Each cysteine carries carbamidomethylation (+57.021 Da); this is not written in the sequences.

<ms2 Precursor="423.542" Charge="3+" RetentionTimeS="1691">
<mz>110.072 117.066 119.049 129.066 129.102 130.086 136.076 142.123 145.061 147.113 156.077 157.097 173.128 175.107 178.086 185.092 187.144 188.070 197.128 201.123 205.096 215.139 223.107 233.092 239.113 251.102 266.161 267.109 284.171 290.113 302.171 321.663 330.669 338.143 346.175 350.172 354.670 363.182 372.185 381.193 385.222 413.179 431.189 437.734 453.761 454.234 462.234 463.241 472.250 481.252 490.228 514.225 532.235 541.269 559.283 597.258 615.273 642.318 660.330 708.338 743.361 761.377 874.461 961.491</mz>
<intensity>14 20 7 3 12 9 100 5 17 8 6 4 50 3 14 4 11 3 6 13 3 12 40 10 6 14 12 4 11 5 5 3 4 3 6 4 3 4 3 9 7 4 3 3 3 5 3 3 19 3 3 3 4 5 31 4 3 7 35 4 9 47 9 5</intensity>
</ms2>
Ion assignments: 110.072 is imm H, 117.066 is a2+, 129.102 is y1-H2O+, 130.086 is y1-NH3+, 136.076 is imm Y, 145.061 is b2+, 147.113 is y1+, 173.128 is int. SL-CO, 187.144 is int. LT-CO, 197.128 is int. LT-H2O, 201.123 is int. SL, 215.139 is int. LT, 223.107 is int. SY-CO, 233.092 is int. SY-H2O, 239.113 is int. TH, 251.102 is int. SY, 266.161 is y2-H2O+, 284.171 is y2+, 290.113 is b3-H2O+, 302.171 is int. SLT, 321.663 is y6-H2O++, 330.669 is y6++, 372.185 is y7-H2O++, 381.193 is y7++, 385.222 is y3+, 413.179 is int. SSTH, 437.734 is y8++, 472.250 is y4+, 481.252 is y9++, 490.228 is b5-H2O+, 541.269 is y5-H2O+, 559.283 is y5+, 642.318 is y6-H2O+, 660.330 is y6+, 743.361 is y7-H2O+, 761.377 is y7+, 874.461 is y8+, 961.491 is y9+
Proposed sequence: GSYSLTTSSTHK, 0.99
Formula: C53H85N15O21
Theoretical neutral mass: 1267.6044 Da
Matched intensity: 84%
Organism: Homo sapiens
Precursor neutral mass: 1267.604 Da
Order taken from the database: G1-S2

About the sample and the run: Source species: Homo sapiens. How were the ions fragmented? By HCD.